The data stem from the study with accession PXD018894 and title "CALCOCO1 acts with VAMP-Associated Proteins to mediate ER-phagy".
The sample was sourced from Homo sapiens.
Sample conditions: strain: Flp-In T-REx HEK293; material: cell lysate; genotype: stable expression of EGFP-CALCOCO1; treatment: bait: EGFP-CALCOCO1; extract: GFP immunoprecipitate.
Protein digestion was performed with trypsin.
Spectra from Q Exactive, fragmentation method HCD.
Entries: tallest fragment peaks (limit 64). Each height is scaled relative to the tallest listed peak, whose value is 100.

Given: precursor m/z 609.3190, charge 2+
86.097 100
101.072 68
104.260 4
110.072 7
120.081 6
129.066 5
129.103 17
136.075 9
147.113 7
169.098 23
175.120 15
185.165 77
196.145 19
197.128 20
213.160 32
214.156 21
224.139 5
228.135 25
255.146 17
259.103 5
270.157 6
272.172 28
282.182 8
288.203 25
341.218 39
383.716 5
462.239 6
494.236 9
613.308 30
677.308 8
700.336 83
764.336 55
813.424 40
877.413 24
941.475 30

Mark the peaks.
86.10 -> imm(L/I), 101.07 -> imm(Q), 175.12 -> y1, 185.17 -> a2, 213.16 -> b2, 228.14 -> int VQ, 255.15 -> y2-NH3, 259.10 -> int SGN, 272.17 -> y2, 341.22 -> b3, 494.24 -> y9-H2O++, 613.31 -> y6-CH4SO, 677.31 -> y6, 700.34 -> y7-CH4SO, 764.34 -> y7, 813.42 -> y8-CH4SO, 877.41 -> y8, 941.48 -> y9-CH4SO

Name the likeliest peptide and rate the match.
IVQISGNSM(ox)PR (almost certain, 99%)

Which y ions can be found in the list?
y1, y2, y6, y7 and y8.